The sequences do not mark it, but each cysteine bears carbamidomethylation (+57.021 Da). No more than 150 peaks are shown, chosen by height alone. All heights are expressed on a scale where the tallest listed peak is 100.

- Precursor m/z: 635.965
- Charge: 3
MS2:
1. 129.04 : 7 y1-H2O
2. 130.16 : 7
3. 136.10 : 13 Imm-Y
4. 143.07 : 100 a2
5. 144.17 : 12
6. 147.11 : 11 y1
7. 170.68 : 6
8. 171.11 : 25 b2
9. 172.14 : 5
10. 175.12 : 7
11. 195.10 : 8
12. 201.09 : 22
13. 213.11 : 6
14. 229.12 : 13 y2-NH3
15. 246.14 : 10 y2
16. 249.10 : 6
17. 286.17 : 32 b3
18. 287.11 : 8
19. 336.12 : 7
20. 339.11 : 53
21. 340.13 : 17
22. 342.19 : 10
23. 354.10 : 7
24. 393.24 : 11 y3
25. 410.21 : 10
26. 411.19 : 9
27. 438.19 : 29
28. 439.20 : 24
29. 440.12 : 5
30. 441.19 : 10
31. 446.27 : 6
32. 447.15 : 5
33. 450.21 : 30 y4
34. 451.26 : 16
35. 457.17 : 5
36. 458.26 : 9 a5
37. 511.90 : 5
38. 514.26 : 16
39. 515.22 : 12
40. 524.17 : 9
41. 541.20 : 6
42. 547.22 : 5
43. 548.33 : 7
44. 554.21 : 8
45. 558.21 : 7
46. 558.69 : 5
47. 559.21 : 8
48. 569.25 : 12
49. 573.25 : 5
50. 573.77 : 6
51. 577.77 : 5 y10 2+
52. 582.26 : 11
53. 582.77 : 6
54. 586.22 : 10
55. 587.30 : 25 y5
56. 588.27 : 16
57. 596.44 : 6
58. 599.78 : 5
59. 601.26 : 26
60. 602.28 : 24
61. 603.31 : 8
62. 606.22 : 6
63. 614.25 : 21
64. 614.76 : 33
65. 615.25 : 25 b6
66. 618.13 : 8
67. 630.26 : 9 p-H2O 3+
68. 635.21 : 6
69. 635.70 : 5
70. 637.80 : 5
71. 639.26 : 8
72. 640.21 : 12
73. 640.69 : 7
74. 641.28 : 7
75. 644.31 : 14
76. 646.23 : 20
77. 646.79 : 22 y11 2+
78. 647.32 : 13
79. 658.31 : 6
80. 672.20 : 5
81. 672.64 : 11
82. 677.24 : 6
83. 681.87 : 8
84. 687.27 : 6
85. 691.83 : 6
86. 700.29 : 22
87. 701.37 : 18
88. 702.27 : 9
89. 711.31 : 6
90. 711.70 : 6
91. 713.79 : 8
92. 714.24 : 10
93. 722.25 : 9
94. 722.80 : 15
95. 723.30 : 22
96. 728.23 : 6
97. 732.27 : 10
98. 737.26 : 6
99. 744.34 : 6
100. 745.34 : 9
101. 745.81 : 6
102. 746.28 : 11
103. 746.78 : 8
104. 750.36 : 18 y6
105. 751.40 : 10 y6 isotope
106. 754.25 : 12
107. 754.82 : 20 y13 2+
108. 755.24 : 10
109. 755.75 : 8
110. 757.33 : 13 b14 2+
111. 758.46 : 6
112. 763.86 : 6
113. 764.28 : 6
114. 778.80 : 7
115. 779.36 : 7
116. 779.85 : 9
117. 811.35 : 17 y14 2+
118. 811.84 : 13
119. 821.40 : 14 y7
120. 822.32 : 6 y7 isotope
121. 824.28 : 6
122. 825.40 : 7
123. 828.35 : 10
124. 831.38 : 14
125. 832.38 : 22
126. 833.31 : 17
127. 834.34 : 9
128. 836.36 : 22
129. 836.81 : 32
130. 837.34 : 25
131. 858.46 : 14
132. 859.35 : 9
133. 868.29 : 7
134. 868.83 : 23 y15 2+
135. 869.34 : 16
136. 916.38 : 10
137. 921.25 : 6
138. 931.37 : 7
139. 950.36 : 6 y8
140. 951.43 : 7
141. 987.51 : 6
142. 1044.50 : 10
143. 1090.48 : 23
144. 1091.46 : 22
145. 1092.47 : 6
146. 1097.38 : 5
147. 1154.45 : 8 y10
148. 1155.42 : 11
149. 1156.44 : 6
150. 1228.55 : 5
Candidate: GLDISEHGM(+15.99)EAYHGFVK (0.99)
Modifications: oxidation on M9
Chemical formula: C84H124N22O27S
Monoisotopic mass: 1904.8727 Da
Matched intensity: 26%
Backbone bonds with an ion: 13 of 16
From protein: Ammonium transporter (Tery_4477, Q10WB0)
Location: 457-473
Taxon: Trichodesmium erythraeum
Precursor neutral mass: 1904.873 Da
Order taken from the database: G1-L2, S5-E6, G8-M9

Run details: Source species: Trichodesmium erythraeum IMS101. Experimental condition: strain: IMS101. Proteins were digested with trypsin. The data come from Orbitrap Fusion. MS2 resolution: low (0.5 m/z tolerance).